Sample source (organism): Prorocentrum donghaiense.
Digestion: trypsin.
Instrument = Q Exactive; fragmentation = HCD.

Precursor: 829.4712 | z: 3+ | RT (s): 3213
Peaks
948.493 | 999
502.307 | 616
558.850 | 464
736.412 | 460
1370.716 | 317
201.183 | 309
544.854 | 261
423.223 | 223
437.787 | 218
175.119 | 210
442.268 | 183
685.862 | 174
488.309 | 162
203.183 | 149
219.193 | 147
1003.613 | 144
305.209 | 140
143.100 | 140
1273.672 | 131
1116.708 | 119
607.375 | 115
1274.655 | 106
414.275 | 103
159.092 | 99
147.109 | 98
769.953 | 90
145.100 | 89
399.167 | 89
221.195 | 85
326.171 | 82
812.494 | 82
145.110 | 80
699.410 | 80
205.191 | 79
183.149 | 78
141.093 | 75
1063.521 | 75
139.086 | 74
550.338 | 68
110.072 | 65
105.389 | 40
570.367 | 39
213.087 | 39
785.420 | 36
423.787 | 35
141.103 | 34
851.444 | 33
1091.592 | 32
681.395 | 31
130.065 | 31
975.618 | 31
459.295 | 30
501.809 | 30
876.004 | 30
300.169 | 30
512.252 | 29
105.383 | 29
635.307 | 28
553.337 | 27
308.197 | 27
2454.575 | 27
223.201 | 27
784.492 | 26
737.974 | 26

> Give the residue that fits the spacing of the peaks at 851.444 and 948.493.
The gap amounts to 97.049; the matching residue is proline (P) at residue mass 97.053.

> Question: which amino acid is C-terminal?
Arginine, R.

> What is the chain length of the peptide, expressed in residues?
Residue count: 15.

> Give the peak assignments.
175.119 → y1+ +R
550.338 → y4+ +LYV
736.412 → y5+ +W
851.444 → y6+ +D
948.493 → y7+ +P
1063.521 → y8+ +D
1273.672 → y10+ +PL
1370.716 → y11+ +P
685.862 → y11++
442.268 → b1+ +[iTRAQ8plex]-H
437.787 → b2++ +K[iTRAQ8plex]
1003.613 → b3+ +E
502.307 → b3++
1116.708 → b4+ +L
558.850 → b4++
607.375 → b5++ +P
769.953 → b8++ +PLD
876.004 → b10++ +PD
414.275 → a1+
975.618 → a3+
213.087 → internal DP
300.169 → internal WL
308.197 → internal LPP
326.171 → internal PLD
399.167 → internal PDW
423.223 → internal PPLD
512.252 → internal PDWL
635.307 → internal PPLDPD
110.072 → imm H
159.092 → imm W

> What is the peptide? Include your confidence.
[iTRAQ8plex]-HK[iTRAQ8plex]ELPPLDPDWLYVR - 99%

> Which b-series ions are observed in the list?
b1, b2, b3, b4, b5, b8 and b10.

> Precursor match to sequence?
With a calculated m/z of 829.4720, the error comes to -1.0 ppm.